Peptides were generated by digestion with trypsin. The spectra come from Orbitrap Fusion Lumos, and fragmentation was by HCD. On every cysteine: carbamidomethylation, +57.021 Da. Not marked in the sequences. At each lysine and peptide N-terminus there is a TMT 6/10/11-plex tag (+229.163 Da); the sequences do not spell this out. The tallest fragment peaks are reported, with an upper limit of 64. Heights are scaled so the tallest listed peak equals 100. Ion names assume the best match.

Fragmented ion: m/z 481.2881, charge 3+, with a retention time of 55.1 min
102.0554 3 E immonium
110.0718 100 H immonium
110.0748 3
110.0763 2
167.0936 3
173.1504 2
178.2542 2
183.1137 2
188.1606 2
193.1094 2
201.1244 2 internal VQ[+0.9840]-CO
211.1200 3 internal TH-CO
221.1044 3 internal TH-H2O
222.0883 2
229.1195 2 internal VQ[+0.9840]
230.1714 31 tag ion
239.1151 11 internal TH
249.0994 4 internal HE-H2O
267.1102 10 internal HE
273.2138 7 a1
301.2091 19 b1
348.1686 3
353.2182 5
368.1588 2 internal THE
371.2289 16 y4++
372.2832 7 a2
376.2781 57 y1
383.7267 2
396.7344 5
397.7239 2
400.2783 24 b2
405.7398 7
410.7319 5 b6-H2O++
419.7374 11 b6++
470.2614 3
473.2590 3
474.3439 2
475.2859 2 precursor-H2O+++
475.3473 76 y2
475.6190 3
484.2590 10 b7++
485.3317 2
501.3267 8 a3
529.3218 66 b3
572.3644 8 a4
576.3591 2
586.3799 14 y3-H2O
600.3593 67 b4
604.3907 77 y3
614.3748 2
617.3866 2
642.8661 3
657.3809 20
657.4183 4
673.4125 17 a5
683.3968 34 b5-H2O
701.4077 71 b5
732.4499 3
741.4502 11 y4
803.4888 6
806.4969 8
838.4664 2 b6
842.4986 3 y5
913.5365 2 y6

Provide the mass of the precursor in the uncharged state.
Mass (neutral) 1440.842 Da, computed as (m/z − 1.00728) × 3.

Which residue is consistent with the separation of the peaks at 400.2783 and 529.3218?
Measured gap 129.0435 versus residue mass 129.0426: a match to glutamine (Q) with deamidation.

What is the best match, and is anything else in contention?
* AVQ[+0.9840]ATHEVK	99%